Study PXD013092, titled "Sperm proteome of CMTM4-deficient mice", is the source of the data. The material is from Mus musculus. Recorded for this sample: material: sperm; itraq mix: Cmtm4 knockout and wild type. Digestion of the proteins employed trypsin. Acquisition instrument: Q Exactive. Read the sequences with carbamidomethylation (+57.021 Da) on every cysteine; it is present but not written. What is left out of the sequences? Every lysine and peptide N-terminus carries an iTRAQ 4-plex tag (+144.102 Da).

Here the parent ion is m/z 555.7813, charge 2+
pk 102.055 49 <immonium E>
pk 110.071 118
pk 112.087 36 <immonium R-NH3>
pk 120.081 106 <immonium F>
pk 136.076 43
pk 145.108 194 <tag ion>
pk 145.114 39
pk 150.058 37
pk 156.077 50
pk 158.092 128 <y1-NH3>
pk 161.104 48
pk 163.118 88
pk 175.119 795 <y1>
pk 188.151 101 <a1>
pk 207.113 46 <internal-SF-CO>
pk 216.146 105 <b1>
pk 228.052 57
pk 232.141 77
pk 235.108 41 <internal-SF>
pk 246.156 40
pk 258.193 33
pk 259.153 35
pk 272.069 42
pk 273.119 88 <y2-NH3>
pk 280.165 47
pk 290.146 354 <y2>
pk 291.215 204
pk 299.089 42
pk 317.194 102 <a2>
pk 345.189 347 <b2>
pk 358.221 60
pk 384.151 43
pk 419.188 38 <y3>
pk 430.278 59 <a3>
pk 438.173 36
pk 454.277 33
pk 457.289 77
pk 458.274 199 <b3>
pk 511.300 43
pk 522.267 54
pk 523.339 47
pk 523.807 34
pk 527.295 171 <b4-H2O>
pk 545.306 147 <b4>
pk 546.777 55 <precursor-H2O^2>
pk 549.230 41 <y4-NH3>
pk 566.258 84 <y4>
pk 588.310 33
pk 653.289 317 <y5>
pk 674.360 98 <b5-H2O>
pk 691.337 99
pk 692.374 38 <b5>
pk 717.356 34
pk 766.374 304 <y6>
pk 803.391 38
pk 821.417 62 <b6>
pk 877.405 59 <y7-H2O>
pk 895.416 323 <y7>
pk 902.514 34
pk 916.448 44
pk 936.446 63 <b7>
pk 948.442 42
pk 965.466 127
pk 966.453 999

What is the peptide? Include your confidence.
AEISFEDR (firm)

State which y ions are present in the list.
y1, y2, y3, y4, y5, y6 and y7.

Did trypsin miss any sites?
No.